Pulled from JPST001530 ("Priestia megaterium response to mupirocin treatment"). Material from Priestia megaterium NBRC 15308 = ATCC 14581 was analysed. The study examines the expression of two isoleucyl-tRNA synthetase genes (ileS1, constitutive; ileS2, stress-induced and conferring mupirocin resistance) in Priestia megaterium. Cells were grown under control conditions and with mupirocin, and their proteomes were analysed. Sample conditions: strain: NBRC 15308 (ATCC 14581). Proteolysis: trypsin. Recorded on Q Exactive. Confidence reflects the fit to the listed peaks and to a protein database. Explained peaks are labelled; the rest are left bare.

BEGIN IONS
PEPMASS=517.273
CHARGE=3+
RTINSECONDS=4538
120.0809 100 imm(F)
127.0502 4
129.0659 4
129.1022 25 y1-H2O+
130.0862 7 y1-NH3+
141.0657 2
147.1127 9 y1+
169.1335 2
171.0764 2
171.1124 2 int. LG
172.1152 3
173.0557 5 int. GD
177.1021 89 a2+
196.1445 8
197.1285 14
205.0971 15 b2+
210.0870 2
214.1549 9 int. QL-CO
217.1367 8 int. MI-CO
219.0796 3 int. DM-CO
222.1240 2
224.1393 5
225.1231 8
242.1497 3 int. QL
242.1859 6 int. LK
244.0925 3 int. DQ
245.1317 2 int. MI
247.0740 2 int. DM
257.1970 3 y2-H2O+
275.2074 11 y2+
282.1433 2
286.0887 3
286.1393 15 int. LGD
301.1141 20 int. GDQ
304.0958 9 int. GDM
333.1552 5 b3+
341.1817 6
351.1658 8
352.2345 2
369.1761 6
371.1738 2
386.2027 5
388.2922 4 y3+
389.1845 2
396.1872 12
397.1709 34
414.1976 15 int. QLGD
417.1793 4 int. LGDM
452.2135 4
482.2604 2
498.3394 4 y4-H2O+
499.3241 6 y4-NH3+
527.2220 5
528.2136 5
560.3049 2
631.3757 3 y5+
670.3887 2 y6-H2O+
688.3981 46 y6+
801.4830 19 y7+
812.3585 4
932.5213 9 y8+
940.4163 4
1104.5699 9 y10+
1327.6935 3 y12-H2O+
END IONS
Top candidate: GFQLGDMIGDQLKK
Confidence: confident, 99%
Alternative assignments: n/a
Calculated monoisotopic mass: 1548.7970 Da
Matched intensity: 75%
From protein: S1 motif domain-containing protein (BG04_1262, A0A0B6AJK4)
Neutral mass: 1548.797 Da
Stretches of unproven order: G1-F2, G5-D6, D10-Q11